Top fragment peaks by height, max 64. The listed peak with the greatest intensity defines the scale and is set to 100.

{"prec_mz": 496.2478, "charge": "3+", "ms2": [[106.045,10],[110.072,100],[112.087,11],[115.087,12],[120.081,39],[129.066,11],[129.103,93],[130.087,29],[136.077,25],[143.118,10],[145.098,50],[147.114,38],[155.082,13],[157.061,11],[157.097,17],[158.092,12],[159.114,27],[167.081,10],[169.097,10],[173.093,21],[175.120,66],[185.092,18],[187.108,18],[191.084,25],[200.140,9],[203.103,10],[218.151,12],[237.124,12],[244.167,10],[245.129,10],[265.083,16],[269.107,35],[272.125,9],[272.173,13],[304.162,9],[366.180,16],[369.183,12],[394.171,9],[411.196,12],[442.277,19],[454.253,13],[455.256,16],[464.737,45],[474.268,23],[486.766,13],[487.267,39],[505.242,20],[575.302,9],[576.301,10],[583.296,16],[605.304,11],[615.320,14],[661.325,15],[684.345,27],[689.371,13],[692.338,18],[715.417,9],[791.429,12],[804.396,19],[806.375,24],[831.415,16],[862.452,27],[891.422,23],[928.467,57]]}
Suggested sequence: TAPSTTPFTEAHAR
Assignment confidence: secure, 99%
Modifications: none; Elemental formula: C64H99N19O22; Calculated monoisotopic mass: 1485.7212 Da; Precursor error: +0.2 ppm; Backbone bonds with an ion: 7 of 13; Taxon: Streptomyces rimosus; Observed mass: 1485.722 Da
Peak identities:
- 175.12: y1
- 454.25: y4
- 583.30: y5
- 684.35: y6
- 831.42: y7
- 928.47: y8
- 464.74: y8²⁺
- 173.09: b2
- 158.09: y1-NH3
- 155.08: b2-H2O
- 145.10: a2
- 110.07: imm. H
- 112.09: imm. R-NH3
- 120.08: imm. F

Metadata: The origin of the sample is Streptomyces rimosus subsp. rimosus. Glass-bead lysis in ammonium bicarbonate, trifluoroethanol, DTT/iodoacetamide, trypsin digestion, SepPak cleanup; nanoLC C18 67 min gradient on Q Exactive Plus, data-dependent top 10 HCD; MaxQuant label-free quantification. Sample details: material: cells. For digestion, trypsin was used. Multiply charged fragments may be listed at their singly charged m/z, since the data were charge-deconvoluted.